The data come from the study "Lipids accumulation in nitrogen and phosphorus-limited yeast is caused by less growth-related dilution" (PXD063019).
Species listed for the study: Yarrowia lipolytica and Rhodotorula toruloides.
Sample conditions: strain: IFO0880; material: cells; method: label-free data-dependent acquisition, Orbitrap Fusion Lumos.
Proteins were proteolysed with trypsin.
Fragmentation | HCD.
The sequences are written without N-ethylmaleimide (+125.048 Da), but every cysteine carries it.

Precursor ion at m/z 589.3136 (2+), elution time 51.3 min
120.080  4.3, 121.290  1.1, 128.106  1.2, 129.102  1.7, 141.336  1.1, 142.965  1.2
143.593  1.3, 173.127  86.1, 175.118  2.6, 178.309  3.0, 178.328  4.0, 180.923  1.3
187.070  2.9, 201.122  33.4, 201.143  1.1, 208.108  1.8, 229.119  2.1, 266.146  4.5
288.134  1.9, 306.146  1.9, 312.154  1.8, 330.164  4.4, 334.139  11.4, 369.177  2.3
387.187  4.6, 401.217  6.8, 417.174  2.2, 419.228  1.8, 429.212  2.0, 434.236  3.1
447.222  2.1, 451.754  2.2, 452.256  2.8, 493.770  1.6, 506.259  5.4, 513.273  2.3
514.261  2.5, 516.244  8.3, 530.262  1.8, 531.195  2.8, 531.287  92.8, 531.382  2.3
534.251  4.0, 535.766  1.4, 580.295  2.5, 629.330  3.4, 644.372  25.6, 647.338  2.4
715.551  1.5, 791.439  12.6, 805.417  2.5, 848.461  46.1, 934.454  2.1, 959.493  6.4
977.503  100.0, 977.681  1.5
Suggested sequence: TVEGFIPTTGR (very strong)
Theoretical neutral mass: 1176.6139 Da | Matched intensity: 89% | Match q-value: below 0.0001 | Residues the ladder does not order: T1-V2, T8-G10
Matched peaks:
m/z 175.118: y1
m/z 434.236: y4
m/z 531.287: y5
m/z 266.146: y5(2+)
m/z 644.372: y6
m/z 791.439: y7
m/z 848.461: y8
m/z 977.503: y9
m/z 201.122: b2
m/z 330.164: b3
m/z 387.187: b4
m/z 534.251: b5
m/z 647.338: b6
m/z 513.273: y5-H2O
m/z 514.261: y5-NH3
m/z 959.493: y9-H2O
m/z 312.154: b3-H2O
m/z 369.177: b4-H2O
m/z 516.244: b5-H2O
m/z 629.330: b6-H2O
m/z 173.127: a2
m/z 506.259: a5
m/z 187.070: internal-EG
m/z 229.119: internal-VE
m/z 334.139: internal-EGF
m/z 447.222: internal-EGFI
m/z 120.080: F immonium